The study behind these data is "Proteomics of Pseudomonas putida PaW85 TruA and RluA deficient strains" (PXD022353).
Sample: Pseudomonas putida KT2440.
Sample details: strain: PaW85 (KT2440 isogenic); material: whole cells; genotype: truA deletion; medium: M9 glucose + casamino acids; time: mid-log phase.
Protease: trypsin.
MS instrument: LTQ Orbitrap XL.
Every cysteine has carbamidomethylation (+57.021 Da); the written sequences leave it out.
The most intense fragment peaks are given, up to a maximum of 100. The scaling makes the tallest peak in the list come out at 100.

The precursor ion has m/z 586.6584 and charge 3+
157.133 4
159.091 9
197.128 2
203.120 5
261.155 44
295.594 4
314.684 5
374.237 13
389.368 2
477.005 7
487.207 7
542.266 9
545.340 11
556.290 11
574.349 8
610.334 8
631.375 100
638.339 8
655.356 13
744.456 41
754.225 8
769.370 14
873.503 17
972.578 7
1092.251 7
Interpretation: LAANWVMVELGSLLNK
Assignment confidence: 99%
Modified residues: none
Molecular formula: C80H132N20O22S
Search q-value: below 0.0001
Protein: Aspartyl/glutamyl-tRNA(Asn/Gln) amidotransferase subunit B (gatB, Q88PC0)
Residues: 342-357
Precursor neutral mass: 1756.953 Da
Order taken from the database: L1-W5, S12-L13, N15-K16
Fragment matches:
mz,ion
261.155,y2
374.237,y3
574.349,y5
631.375,y6
744.456,y7
873.503,y8
972.578,y9
556.290,b5
655.356,b6
638.339,b6-NH3
769.370,b7-NH3
157.133,a2
159.091,W immonium